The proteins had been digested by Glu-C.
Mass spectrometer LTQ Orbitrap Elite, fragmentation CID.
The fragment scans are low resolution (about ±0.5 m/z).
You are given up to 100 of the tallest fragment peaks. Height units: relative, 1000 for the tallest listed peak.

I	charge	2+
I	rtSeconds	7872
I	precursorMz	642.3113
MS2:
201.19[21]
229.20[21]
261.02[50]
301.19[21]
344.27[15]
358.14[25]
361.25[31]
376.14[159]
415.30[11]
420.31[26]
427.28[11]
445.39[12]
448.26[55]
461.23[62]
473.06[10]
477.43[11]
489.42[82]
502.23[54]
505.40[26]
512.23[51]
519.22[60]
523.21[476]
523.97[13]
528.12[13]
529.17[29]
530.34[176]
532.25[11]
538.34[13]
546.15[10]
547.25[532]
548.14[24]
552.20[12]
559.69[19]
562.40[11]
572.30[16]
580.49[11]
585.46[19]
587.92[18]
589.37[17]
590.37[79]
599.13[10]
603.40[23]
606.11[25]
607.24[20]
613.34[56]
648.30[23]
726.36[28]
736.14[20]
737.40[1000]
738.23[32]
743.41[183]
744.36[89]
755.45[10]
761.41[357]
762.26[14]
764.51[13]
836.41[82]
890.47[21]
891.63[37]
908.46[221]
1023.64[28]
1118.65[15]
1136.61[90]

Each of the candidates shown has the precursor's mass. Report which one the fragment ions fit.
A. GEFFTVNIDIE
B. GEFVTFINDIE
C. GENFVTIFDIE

Best fit: C

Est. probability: 0.99
Fragment matches: 261.02 -> y2, 301.19 -> b3, 358.14 -> y3-H2O, 376.14 -> y3, 420.31 -> a4, 448.26 -> b4, 519.22 -> a5, 523.21 -> y4, 529.17 -> b5-H2O, 530.34 -> b5-NH3, 547.25 -> b5, 548.14 -> b5 isotope, 648.30 -> b6, 737.40 -> y6, 738.23 -> y6 isotope, 743.41 -> b7-H2O, 761.41 -> b7, 762.26 -> b7 isotope, 836.41 -> y7, 890.47 -> b8-H2O, 908.46 -> b8, 1136.61 -> b10